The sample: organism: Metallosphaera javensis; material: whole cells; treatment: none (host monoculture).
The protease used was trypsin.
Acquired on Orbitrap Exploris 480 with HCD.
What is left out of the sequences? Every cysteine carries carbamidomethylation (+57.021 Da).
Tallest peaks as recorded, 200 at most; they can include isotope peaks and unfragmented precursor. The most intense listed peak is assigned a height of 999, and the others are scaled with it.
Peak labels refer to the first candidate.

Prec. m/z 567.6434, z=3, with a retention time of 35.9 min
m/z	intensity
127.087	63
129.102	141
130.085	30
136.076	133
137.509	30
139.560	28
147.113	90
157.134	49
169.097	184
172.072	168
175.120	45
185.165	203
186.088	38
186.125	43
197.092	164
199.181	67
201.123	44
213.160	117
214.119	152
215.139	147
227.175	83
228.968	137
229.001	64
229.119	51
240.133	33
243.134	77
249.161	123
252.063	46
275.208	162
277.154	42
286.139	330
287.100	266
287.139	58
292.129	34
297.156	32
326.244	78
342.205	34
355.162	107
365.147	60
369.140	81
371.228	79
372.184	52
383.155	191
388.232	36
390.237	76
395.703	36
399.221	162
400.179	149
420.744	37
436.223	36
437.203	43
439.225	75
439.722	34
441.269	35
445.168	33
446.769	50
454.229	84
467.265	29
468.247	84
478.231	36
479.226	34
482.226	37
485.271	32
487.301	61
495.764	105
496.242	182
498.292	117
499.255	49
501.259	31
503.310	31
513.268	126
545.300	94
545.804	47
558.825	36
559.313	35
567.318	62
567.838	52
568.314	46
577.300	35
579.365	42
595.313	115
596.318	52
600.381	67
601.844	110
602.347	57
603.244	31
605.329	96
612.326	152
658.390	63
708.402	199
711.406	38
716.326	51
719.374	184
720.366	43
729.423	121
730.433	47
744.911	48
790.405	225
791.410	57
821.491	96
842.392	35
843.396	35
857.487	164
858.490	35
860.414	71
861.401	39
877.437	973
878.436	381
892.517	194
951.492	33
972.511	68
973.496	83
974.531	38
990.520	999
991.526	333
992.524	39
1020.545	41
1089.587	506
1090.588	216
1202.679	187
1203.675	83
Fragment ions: 147.113 (y1), 275.208 (y2), 390.237 (y3), 605.329 (y5), 719.374 (y6), 790.405 (y7), 395.703 (y7(2+)), 877.437 (y8), 439.225 (y8(2+)), 990.520 (y9), 495.764 (y9(2+)), 1089.587 (y10), 545.300 (y10(2+)), 1202.679 (y11), 601.844 (y11(2+)), 658.390 (y12(2+)), 214.119 (b2), 499.255 (b5), 612.326 (b6), 711.406 (b7), 129.102 (y1-18), 130.085 (y1-17), 501.259 (y4-17), 860.414 (y8-17), 972.511 (y9-18), 973.496 (y9-17), 197.092 (b2-17), 369.140 (b4-17), 482.226 (b5-17), 595.313 (b6-17), 186.125 (a2), 172.072 (internal NG), 185.165 (internal LV-28), 186.088 (internal AN), 199.181 (internal LL-28), 201.123 (internal IS), 213.160 (internal LV), 227.175 (internal LL), 229.119 (internal DL), 286.139 (internal GDL), 287.100 (internal NGD), 326.244 (internal LLV), 342.205 (internal DLL), 371.228 (internal VISA), 441.269 (internal DLLV), 445.168 (internal NSQD), 545.804 (y10(2+) M+1), 596.318 (b6-17 M+1), 602.347 (y11(2+) M+1), 791.410 (y7 M+1), 878.436 (y8 M+1), 991.526 (y9 M+1), 992.524 (y9 M+2), 1090.588 (y10 M+1), 1203.675 (y11 M+1)
Top hit: VNGDLLVISANSQDKK - confident
Molecular formula: C72H125N21O26
Calculated mass: 1699.9105 Da
Error: -1.2 ppm
Bonds covered: 12 of 15
Neutral mass: 1699.908 Da
Order taken from the database: V1-N2, G3-D4, S12-Q13